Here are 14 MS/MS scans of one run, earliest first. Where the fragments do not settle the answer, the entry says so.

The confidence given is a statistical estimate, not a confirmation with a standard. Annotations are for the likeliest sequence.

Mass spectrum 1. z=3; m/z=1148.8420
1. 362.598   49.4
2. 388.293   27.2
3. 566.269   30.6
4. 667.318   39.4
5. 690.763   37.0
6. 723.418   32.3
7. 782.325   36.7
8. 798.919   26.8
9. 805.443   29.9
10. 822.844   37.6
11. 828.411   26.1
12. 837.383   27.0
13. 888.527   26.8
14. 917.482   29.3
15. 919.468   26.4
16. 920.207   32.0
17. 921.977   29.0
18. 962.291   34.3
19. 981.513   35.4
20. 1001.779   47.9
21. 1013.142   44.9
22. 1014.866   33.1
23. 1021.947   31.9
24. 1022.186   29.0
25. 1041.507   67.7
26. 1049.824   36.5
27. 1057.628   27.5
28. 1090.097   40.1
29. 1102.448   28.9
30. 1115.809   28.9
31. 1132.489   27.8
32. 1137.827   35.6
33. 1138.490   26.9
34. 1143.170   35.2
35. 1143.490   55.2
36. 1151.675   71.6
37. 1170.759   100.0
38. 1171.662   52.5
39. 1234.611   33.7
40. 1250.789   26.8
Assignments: 388.293 y3 +KIK, 805.443 y7, 1234.611 y11, 566.269 b7, 667.318 b8 +T, 837.383 y15-NH3++
Suggested sequence: GGGSGIHTNSNNNNNSNNNNNNSNNNSNTDKIK as its M+1 isotope - speculative

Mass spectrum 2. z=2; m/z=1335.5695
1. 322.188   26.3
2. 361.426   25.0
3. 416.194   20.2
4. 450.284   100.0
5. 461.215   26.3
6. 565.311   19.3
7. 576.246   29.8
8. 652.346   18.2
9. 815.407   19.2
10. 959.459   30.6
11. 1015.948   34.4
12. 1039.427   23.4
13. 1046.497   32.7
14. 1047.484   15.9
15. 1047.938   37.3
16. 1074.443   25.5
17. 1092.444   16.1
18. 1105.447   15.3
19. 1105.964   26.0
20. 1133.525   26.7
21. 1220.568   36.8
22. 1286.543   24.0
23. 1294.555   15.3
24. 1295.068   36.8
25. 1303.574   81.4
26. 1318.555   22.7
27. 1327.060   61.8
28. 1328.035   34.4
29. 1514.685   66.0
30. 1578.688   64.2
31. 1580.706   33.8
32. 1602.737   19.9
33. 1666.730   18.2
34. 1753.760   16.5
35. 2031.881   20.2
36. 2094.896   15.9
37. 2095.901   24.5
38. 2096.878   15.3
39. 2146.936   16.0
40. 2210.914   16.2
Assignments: 450.284 y3 +FRK, 565.311 y4 +D, 652.346 y5 +S, 815.407 y6 +Y, 959.459 y8 +GS, 1046.497 y9 +S, 1133.525 y10 +S, 1220.568 y11 +S, 1578.688 y14 +PNM[Oxidation], 2094.896 y20, 1047.938 y20++, 1105.447 y21++ +N[Deamidated], 461.215 b5, 576.246 b6 +N[Deamidated], 1092.444 b12, 1514.685 y14-CH4SO, 1015.948 y20-CH4SO++, 1039.427 y20-NH3++, 1074.443 b12-H2O, 1303.574 parent-CH4SO++, 1327.060 parent-NH3++, 2095.901 y20 iso1
Suggested sequence: FGANAN[Deamidated]GNGNSSPNM[Oxidation]SSSGSYSDFRK - good
PTMs: deamidation on N6 and oxidation on M15; Matched intensity: 67%; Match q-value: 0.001; Residues the ladder does not order: F1-A5, G7-S12, P13-M15, G19-S20, F24-K26

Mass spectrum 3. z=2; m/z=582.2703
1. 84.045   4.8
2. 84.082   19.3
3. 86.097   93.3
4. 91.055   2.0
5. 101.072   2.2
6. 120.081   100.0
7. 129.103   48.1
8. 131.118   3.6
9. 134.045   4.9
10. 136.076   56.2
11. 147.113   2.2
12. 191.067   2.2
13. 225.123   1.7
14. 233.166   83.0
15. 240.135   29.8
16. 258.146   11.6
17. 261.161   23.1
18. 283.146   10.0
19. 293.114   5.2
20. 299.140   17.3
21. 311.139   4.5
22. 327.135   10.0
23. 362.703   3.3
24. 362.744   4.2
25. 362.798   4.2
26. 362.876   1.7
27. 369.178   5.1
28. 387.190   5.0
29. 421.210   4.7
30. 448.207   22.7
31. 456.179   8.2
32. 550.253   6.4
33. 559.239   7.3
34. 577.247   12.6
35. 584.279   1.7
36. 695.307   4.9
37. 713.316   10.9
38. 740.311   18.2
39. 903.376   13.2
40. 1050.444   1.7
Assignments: 134.045 y1 +D, 191.067 y2 +G, 448.207 y4 +KE, 577.247 y5 +E, 740.311 y6 +Y, 903.376 y7 +Y, 1050.444 y8 +F, 261.161 b2 +LF, 559.239 y5-H2O, 233.166 a2, 240.135 int(EK-H2O), 258.146 int(EK), 283.146 int(FY-CO), 293.114 int(YE), 299.140 int(YY-CO), 311.139 int(FY), 327.135 int(YY), 369.178 int(EKE-H2O), 387.190 int(EKE), 421.210 int(YEK), 456.179 int(YYE), 550.253 int(YEKE), 84.045 Imm-E-H2O, 84.082 Imm-K-NH3, 86.097 Imm-L/I, 120.081 Imm-F, 136.076 Imm-Y
Suggested sequence: LFYYEKEGD - firm
PTMs: none; Matched intensity: 86%; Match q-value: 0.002; Residues the ladder does not order: K6-E7

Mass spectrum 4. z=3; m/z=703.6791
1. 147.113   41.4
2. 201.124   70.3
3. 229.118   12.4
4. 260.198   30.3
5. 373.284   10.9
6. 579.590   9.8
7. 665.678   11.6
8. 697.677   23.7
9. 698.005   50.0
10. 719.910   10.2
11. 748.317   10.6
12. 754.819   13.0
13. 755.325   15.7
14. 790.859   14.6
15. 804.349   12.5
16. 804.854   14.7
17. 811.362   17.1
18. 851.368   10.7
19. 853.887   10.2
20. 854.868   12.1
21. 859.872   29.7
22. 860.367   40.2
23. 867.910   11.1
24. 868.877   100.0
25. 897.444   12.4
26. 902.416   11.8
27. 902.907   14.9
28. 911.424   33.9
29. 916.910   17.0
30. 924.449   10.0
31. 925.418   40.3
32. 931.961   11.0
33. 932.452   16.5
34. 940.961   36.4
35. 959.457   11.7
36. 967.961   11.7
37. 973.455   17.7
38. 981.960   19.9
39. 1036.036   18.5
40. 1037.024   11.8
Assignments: 147.113 y1 +K, 260.198 y2 +L, 373.284 y3 +I, 897.444 y15++, 940.961 y16++ +S, 229.118 b2 +DL, 804.349 b14++, 868.877 b15++ +E, 925.418 b16++ +I, 981.960 b17++ +L, 931.961 y16-H2O++, 932.452 y16-NH3++, 859.872 b15-H2O++, 860.367 b15-NH3++, 916.910 b16-NH3++, 973.455 b17-NH3++, 201.124 a2, 697.677 parent-H2O+++, 698.005 parent-NH3+++, 804.854 b14++ iso1
Suggested sequence: DLSGNEESKRPENLEILK and a calcium ion in place of two protons (+37.947 Da), position not fixed by the fragments - tentative

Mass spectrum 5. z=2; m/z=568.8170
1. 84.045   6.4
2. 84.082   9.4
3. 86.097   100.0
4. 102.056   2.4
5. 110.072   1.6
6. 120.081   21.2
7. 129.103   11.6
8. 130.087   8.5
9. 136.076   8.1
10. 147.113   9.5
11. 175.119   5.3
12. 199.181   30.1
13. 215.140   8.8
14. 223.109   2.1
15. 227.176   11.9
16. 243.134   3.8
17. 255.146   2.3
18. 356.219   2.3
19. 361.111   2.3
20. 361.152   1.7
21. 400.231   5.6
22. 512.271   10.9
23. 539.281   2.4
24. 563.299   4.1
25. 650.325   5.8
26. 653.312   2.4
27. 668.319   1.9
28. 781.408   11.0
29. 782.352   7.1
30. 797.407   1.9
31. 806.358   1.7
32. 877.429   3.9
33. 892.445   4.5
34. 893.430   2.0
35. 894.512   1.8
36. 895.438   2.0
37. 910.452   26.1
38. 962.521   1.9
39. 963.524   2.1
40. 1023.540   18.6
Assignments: 147.113 y1 +K, 539.281 y4 +E[Cation:Na]QL, 668.319 y5 +E, 781.408 y6 +L, 910.452 y7 +E, 1023.540 y8 +L, 512.271 y8++, 227.176 b2 +IL, 356.219 b3 +E, 877.429 b7, 129.103 y1-H2O, 130.087 y1-NH3, 892.445 y7-H2O, 893.430 y7-NH3, 199.181 a2, 215.140 int(LE-CO), 243.134 int(LE), 84.045 Imm-E-H2O, 84.082 Imm-K-NH3, 86.097 Imm-L/I, 102.056 Imm-E
Suggested sequence: ILELEEQLK with a sodium ion in place of a proton (+21.982 Da); the site is not settled - good

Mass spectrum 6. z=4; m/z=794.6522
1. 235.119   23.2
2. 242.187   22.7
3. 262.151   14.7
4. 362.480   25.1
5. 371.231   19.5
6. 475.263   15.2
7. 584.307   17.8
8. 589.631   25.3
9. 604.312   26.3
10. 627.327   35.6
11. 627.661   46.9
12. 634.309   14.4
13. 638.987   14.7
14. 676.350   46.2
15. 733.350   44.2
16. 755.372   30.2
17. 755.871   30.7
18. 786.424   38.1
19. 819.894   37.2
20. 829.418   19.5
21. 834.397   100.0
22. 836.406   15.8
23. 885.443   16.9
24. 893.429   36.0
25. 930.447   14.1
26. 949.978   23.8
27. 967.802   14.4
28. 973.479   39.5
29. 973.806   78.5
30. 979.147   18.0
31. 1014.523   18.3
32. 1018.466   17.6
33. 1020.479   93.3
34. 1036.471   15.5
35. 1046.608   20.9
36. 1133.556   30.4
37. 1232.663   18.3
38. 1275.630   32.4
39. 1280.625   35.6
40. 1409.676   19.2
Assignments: nothing assigned
Suggested sequence: unknown

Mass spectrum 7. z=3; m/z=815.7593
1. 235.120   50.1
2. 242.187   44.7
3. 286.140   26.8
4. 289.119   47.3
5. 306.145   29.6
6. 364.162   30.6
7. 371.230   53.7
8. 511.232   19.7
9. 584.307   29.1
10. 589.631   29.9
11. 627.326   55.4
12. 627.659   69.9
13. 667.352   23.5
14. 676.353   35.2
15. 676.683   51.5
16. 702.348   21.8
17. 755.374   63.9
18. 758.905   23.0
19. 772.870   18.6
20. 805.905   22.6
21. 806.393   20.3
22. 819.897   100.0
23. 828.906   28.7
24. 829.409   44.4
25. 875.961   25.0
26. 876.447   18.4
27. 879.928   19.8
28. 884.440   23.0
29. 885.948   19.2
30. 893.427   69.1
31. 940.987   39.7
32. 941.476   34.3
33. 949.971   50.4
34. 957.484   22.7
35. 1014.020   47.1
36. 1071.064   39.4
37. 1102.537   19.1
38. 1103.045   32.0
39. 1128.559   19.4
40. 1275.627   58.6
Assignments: 306.145 y2 +WT, 1102.537 y18++, 242.187 b2 +IK, 371.230 b3 +E, 758.905 b13++, 875.961 b15++ +PH, 1014.020 b17++ +EF, 1103.045 y18++ iso1
Suggested sequence: IKELESSRPVETFPHEFLWT - good
PTMs: none; Matched intensity: 19%; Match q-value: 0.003; Residues the ladder does not order: I1-K2, L4-F13, P14-H15, E16-F17, W19-T20

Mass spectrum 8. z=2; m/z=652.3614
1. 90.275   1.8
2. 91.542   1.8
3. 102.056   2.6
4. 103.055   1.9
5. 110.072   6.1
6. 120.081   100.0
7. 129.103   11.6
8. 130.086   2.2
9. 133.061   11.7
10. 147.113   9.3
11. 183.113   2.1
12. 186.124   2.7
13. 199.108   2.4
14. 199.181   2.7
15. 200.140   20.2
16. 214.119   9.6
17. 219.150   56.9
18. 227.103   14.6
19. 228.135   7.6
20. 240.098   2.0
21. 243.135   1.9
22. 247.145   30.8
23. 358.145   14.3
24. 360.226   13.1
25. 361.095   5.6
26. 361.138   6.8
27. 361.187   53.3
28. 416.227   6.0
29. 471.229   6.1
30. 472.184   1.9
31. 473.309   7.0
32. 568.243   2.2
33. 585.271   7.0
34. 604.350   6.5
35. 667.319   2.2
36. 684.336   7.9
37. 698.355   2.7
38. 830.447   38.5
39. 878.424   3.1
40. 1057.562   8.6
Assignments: 147.113 y1 +K, 360.226 y3 +NV, 473.309 y4 +I, 604.350 y5 +M, 830.447 y7 +PE, 247.145 b2 +FV, 361.187 b3 +N, 129.103 y1-H2O, 130.086 y1-NH3, 219.150 a2, 186.124 int(VN-CO), 199.108 int(PE-CO), 200.140 int(NL-CO), 214.119 int(VN), 227.103 int(PE), 228.135 int(NL), 358.145 int(PEM), 471.229 int(LPEM), 585.271 int(PEMIN), 684.336 int(PEMINV), 102.056 Imm-E, 120.081 Imm-F
Suggested sequence: FVNLPEMINVK - firm
PTMs: none; Matched intensity: 86%; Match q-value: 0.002; Residues the ladder does not order: F1-V2, P5-E6, N9-V10

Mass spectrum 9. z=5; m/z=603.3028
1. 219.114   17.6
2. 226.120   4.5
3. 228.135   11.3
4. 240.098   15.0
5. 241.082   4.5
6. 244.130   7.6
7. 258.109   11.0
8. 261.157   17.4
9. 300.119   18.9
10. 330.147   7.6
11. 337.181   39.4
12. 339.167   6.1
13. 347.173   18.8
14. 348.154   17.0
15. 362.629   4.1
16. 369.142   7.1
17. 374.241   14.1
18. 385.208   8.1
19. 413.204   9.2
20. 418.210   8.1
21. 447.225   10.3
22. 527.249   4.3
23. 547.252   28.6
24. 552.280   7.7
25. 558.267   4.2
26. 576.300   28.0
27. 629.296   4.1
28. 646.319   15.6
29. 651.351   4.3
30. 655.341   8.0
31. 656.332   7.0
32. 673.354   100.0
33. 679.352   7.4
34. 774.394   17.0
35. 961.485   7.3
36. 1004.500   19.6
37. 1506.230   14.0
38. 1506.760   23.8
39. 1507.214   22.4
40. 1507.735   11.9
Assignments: 261.157 y2 +NK, 374.241 y3 +L, 576.300 y5 +SD, 673.354 y6 +P, 337.181 y6++, 774.394 y7 +T, 347.173 b3 +AQF, 418.210 b4 +A, 547.252 b5 +E, 646.319 b6 +V, 961.485 b17++, 244.130 y2-NH3, 655.341 y6-H2O, 656.332 y6-NH3, 330.147 b3-NH3, 629.296 b6-NH3, 1004.500 parent+++, 219.114 int(FA), 228.135 int(VQ), 240.098 int(QE-H2O), 258.109 int(QE), 300.119 int(PSD), 348.154 int(FAE), 413.204 int(PSDL), 447.225 int(FAEV), 527.249 int(PSDLN)
Suggested sequence: AQFAEVQEQLNQVHSLVDSNTPSDLNK as its M+1 isotope - tentative or AQFAEVQEQLNQVHSLVDSN[Deamidated]TPSDLNK - speculative or AQFAEVQEQLN[Deamidated]QVHSLVDSNTPSDLNK - speculative
Deamidation and a 13C precursor both add about 1 Da.

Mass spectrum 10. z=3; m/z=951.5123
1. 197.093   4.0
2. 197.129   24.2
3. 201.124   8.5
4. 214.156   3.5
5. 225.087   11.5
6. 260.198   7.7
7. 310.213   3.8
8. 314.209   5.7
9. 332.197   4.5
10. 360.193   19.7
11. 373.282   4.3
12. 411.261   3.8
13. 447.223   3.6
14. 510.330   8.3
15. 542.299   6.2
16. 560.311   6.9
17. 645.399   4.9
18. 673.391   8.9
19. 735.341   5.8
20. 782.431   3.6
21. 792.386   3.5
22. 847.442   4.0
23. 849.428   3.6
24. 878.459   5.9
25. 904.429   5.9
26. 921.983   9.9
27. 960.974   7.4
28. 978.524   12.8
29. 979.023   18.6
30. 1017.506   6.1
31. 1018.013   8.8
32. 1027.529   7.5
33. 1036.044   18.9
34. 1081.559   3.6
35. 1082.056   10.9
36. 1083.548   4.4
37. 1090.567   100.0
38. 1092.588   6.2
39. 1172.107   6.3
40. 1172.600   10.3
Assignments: 260.198 y2 +LK, 373.282 y3 +I, 1090.567 y19++, 1172.107 y20++ +Y, 201.124 b2 +SL, 314.209 b3 +L, 411.261 b4 +P, 510.330 b5 +V, 673.391 b6 +Y, 1017.506 y18-H2O++, 1018.013 y18-NH3++, 1081.559 y19-H2O++, 1082.056 y19-NH3++, 645.399 a6, 197.129 int(PV), 310.213 int(LPV), 360.193 int(PVY), 1172.600 y20++ iso1
Suggested sequence: SLLPVYKDLSGNEESKHPENLEILK - tentative

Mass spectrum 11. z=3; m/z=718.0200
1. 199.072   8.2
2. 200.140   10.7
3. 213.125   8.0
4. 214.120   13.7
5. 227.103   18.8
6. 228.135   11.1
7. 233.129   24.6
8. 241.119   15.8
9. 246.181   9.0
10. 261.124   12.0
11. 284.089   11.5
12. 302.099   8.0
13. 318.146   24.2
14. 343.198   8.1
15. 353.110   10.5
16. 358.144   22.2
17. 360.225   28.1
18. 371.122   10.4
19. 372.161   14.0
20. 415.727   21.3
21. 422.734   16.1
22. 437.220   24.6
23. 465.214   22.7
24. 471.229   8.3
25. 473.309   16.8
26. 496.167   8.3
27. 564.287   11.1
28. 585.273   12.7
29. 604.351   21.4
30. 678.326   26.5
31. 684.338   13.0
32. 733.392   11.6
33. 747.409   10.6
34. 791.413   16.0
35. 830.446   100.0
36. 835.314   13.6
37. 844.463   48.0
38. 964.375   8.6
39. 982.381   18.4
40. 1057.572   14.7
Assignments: 246.181 y2 +VK, 360.225 y3 +N, 473.309 y4 +I, 604.351 y5 +M, 747.409 y6 +E[Methyl], 844.463 y7 +P, 422.734 y7++, 302.099 b3 +EGD, 835.314 b8, 982.381 b9 +F, 343.198 y3-NH3, 284.089 b3-H2O, 371.122 b4-H2O, 964.375 b9-H2O, 318.146 int(PYG), 372.161 int(PE[Methyl]M), 465.214 int(PYGF), 564.287 int(PYGFV), 678.326 int(PYGFVN)
Suggested sequence: EGDSEPYGFVNLPE[Methyl]MINVK - tentative

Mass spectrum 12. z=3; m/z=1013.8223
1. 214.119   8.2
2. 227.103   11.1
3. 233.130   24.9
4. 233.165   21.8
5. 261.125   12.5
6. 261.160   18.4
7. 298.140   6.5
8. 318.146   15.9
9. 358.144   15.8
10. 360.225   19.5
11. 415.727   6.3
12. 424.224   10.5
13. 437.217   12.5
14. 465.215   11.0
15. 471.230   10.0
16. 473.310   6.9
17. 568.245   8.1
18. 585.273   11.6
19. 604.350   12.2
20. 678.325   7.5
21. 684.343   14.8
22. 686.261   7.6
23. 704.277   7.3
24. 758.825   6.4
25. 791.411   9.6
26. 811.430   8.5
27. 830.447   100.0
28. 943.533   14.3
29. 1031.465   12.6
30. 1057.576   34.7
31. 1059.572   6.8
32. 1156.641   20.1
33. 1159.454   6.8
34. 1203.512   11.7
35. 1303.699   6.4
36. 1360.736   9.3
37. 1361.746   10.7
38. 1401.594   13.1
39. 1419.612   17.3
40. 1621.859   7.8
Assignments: 360.225 y3 +NVK, 473.310 y4 +I, 604.350 y5 +M, 830.447 y7 +PE, 415.727 y7++, 943.533 y8 +L, 1057.576 y9 +N, 1156.641 y10 +V, 1303.699 y11 +F, 1360.736 y12 +G, 261.160 b2 +LF, 424.224 b3 +Y, 1031.465 b7, 1203.512 b9 +GD, 1419.612 b11 +SE, 758.825 b12++ +P, 1401.594 b11-H2O, 233.165 a2, 214.119 int(VN), 227.103 int(EP), 233.130 int(PY-CO), 261.125 int(PY), 318.146 int(PYG), 358.144 int(PEM), 465.215 int(PYGF), 471.230 int(LPEM), 585.273 int(PEMIN), 678.325 int(PYGFVN), 684.343 int(PEMINV), 1361.746 y12 iso1
Suggested sequence: LFYYEK[Carboxymethyl]EGDSEPYGFVNLPEMINVK - fair

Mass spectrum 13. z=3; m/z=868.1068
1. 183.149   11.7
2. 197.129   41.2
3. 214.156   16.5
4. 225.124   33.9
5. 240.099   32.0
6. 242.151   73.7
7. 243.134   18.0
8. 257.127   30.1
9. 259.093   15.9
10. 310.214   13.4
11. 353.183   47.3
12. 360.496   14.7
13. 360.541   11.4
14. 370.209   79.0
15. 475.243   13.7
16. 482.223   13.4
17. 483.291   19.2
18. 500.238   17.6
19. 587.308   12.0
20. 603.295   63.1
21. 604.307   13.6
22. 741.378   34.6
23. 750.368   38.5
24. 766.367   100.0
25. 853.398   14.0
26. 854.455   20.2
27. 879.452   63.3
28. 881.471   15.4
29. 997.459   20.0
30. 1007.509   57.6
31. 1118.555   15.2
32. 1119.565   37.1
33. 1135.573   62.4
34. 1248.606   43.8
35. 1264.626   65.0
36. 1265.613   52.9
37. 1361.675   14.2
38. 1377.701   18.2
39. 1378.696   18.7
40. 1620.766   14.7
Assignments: 475.243 y3 +FH[Oxidation]R, 603.295 y4 +Q, 766.367 y5 +Y, 879.452 y6 +L, 1007.509 y7 +Q, 1135.573 y8 +Q, 1264.626 y9 +E, 1377.701 y10 +L, 242.151 b2 +IQ, 370.209 b3 +Q, 483.291 b4 +I, 741.378 b6 +EE, 854.455 b7 +L, 1118.555 y8-NH3, 225.124 b2-NH3, 353.183 b3-NH3, 214.156 a2, 243.134 int(IE), 257.127 int(QQ), 259.093 int(EE), 500.238 int(QIEE), 1378.696 y10 iso1
Suggested sequence: IQQIEELENQLEQQLYQFH[Oxidation]R - fair

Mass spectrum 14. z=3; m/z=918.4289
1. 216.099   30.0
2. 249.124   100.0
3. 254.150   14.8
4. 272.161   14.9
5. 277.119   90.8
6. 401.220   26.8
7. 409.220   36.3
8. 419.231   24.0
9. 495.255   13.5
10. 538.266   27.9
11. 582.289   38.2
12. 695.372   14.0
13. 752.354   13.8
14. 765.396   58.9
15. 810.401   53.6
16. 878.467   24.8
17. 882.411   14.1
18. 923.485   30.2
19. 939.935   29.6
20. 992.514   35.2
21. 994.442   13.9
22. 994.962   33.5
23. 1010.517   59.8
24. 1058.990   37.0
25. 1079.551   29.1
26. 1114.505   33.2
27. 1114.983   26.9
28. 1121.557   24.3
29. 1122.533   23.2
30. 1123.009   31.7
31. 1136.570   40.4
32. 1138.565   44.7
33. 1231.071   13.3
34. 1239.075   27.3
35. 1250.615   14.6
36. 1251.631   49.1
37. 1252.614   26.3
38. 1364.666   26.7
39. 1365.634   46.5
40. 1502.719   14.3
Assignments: 409.220 y3 +SFR, 538.266 y4 +E, 765.396 y6 +NL, 878.467 y7 +I, 992.514 y8 +N, 1079.551 y9 +S, 1136.570 y10 +G, 1250.615 y11 +N, 1365.634 y12 +N[Deamidated], 1502.719 y13 +H, 882.411 y15++ +NF, 1239.075 y21++, 277.119 b2 +FE, 994.442 y17-H2O++, 994.962 y17-NH3++, 1058.990 y18-NH3++, 1122.533 y19-H2O++, 1123.009 y19-NH3++, 249.124 a2, 216.099 int(SQ)
Suggested sequence: FESQQQQNNFHN[Deamidated]NGSNINLESFR - tentative or FESQQQQNNFHNNGSNINLESFR as its M+1 isotope - speculative or FESQQQQNNFHNN[Deamidated]GSNINLESFR - speculative or FESQQQQNN[Deamidated]FHNNGSNINLESFR - speculative

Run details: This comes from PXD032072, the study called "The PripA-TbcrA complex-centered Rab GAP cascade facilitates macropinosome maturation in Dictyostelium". Sample from Dictyostelium discoideum. The study identifies the PripA-TbcrA complex acting as a Rab GAP cascade during macropinosome maturation in Dictyostelium. Proteins bound to PripA-GFP were pulled down with anti-GFP beads, separated by SDS-PAGE, and each lane was cut into three slices for LC-MS/MS. Cleaved with trypsin. The instrument in this experiment was Q Exactive; ions were fragmented by HCD.